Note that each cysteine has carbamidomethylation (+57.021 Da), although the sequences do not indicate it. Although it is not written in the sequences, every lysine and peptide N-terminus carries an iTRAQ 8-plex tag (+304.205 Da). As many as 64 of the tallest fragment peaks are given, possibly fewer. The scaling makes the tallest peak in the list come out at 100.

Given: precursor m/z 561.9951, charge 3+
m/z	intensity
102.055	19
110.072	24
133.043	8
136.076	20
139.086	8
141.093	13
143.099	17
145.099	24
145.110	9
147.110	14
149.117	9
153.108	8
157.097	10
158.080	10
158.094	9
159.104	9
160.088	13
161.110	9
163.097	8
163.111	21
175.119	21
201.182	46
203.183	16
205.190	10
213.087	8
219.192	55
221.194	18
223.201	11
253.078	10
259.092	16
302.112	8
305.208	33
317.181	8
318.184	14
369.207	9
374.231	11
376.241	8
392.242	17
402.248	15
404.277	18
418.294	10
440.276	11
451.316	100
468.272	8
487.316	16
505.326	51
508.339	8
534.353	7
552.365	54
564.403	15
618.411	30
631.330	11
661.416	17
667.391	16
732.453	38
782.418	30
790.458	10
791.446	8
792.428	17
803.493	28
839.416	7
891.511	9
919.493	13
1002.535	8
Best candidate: SLINAVDDTK
Posterior probability: 0.99
Calculated mass: 1682.9664 Da; Error: -1.8 ppm; Intensity explained: 34%; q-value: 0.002; Cleavage: one end was not made by the enzyme; Order not fixed by the main ion series: none
Identified fragments: 392.242 -> b1, 451.316 -> y1, 487.316 -> b2-H2O, 505.326 -> b2, 534.353 -> y2-H2O, 552.365 -> y2, 618.411 -> b3, 667.391 -> y3, 732.453 -> b4, 782.418 -> y4, 803.493 -> b5

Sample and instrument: Biological source: Penaeus vannamei. Sample conditions: material: hepatopancreas; treatment: white spot syndrome virus infection; time: 12 h post infection. The enzyme used for digestion was trypsin. What were the spectra measured on? Q Exactive HF.